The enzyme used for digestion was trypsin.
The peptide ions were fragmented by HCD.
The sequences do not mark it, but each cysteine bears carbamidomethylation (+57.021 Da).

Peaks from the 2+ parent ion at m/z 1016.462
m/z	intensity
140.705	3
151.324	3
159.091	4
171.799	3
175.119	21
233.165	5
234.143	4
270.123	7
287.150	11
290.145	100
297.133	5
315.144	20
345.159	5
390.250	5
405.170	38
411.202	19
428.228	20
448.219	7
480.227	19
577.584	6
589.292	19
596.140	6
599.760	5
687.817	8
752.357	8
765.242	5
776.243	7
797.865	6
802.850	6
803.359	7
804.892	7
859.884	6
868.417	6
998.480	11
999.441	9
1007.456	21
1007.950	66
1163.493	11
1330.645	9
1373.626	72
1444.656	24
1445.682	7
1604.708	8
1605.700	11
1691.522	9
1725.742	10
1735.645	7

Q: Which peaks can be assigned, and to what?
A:
175.119  y(1)
290.145  y(2)
405.170  y(3)
589.292  y(5)
752.357  y(6)
1163.493  y(9)
1373.626  y(11)
1444.656  y(12)
1604.708  y(13)
802.850  y(13) 2+
315.144  b(2)
428.228  b(3)
297.133  b(2)-H2O
411.202  b(3)-NH3
1725.742  b(14)-NH3
287.150  a(2)
1007.456  precursor-H2O 2+
1007.950  precursor-NH3 2+
345.159  internal LCA
159.091  imm(W)
1605.700  y(13) isotope

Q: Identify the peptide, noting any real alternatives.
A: QWLCAPLCNHYAIN[+0.9840]DR (99%)

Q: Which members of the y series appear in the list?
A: y1, y2, y3, y5, y6, y9, y11, y12 and y13.

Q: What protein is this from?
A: DNA mismatch repair protein Msh6 (MSH6, P52701), residues 776 to 791.